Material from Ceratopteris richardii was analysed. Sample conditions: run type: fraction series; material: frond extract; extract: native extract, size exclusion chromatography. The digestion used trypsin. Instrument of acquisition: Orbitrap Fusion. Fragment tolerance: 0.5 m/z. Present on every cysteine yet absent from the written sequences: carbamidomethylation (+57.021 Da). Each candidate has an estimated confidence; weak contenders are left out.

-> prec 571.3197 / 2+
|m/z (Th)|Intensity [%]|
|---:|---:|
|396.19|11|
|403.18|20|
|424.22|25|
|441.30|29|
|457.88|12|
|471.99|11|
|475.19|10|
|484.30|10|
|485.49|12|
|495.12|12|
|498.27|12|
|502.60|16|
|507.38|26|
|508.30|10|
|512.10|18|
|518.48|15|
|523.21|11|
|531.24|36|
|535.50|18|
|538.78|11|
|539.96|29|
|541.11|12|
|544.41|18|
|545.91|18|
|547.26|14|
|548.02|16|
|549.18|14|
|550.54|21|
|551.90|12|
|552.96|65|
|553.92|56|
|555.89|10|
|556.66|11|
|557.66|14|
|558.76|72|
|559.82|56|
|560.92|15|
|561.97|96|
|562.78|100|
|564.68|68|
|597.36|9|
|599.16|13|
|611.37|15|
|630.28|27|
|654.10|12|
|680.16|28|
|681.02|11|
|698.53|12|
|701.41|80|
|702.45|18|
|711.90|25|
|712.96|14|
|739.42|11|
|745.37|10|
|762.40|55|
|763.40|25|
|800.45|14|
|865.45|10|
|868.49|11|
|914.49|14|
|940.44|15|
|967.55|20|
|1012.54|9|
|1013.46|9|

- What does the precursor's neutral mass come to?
  The m/z less the proton mass (1.00728), all multiplied by 2, is 1140.625 Da.

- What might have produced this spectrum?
  * GAVNVAVQEVR	confident

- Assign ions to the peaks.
  y3 (403.18) | b5-NH3 (424.22) | b5 (441.30) | y8++ (457.88) | b6 (512.10) | y4 (531.24) | p-H2O++ (561.97) | b7 (611.37) | y5 (630.28) | y6 (701.41) | y6 M+1 (702.45) | b8 (739.42) | y7 (800.45) | b9 (868.49) | y8 (914.49) | b10 (967.55)

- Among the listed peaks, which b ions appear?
  b5, b6, b7, b8, b9 and b10.

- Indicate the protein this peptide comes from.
  Uncharacterized protein (KP509_06G019300, A0A8T2UDZ7), residues 525 to 535.